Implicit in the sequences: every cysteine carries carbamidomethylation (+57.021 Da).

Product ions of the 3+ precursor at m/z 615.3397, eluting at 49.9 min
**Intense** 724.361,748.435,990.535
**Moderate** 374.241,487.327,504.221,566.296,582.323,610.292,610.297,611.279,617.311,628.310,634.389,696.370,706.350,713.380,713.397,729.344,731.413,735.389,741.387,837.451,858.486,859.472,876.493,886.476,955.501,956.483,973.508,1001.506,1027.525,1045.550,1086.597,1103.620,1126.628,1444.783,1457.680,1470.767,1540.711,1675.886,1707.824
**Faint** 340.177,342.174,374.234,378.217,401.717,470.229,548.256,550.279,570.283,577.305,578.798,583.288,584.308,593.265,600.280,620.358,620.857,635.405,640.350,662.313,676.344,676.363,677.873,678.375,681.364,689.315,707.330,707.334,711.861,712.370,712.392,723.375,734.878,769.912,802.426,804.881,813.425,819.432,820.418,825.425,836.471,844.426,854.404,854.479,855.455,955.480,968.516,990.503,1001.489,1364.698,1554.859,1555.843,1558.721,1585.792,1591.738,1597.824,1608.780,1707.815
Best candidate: GTLQNNLINQNFINLK, 99%
Calculated mass: 1842.9952 Da
Precursor error: +1.1 ppm
Intensity explained: 46%
Organism: Chryseobacterium nematophagum
Stretches of unproven order: G1-Q4, N14-K16
Peak labels: 374.24 [y3] | 487.33 [y4] | 634.39 [y5] | 748.44 [y6] | 876.49 [y7] | 990.54 [y8] | 1103.62 [y9] | 1444.78 [y12] | 628.31 [b6] | 741.39 [b7] | 854.48 [b8] | 968.52 [b9] | 1470.77 [b13] | 731.41 [y6-NH3] | 859.47 [y7-NH3] | 973.51 [y8-NH3] | 1086.60 [y9-NH3] | 610.30 [b6-H2O] | 611.28 [b6-NH3] | 723.38 [b7-H2O] | 724.36 [b7-NH3] | 837.45 [b8-NH3] | 713.40 [a7] | 342.17 [int NNL] | 504.22 [int NQNF]

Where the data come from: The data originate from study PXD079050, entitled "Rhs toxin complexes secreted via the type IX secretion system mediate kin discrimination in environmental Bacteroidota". Sample source (organism): Chryseobacterium nematophagum. Sample conditions: material: culture supernatant (secreted proteins); time: overnight culture; extract: TCA precipitation. Digestion enzyme: trypsin. Spectra were acquired on timsTOF HT.